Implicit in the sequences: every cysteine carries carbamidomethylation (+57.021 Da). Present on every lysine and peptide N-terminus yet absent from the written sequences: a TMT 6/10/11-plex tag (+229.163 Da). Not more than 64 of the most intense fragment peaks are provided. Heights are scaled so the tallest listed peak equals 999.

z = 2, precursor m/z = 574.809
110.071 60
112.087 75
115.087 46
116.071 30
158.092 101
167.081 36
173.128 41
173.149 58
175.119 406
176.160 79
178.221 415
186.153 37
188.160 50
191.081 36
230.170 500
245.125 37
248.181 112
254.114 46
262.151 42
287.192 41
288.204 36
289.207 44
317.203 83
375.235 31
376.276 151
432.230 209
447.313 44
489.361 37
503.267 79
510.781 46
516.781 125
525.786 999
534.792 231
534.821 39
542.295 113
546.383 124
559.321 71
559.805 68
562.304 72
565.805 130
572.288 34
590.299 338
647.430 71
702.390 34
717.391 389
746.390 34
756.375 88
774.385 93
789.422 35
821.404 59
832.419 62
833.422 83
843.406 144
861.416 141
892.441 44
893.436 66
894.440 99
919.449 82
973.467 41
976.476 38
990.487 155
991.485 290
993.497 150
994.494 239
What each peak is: 175.12: y1; 288.20: y2; 375.24: y3; 559.32: y5; 717.39: y7; 832.42: y8; 317.20: b1; 432.23: b2; 503.27: b3; 590.30: b4; 774.39: b6; 861.42: b7; 158.09: y1-17; 542.30: y5-17; 572.29: b4-18; 756.38: b6-18; 843.41: b7-18; 289.21: a1; 562.30: a4; 746.39: a6; 833.42: a7; 565.81: precursor-18^2; 112.09: imm R-17; 230.17: whole tag
Possible identities:
1) SDASPSSIR, firm
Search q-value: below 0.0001; Source protein: DNA replication licensing factor MCM5 (Mcm5, P49718); Protein's organism: Mus musculus; Precursor neutral mass: 1147.603 Da

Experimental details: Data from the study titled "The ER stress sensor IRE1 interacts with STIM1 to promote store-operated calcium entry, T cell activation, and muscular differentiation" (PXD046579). The sample comes from Mus musculus. Sample details: strain: mouse embryonic fibroblasts; material: cells; medium: 25 mM glucose medium; extract: Fe-NTA phosphopeptide enrichment; mixed genotypes: IRE1 knockout and IRE1 knockout with IRE1-HA re-expression. Protein digestion was performed with trypsin. Fragmentation by HCD; spectra measured on Orbitrap Fusion Lumos.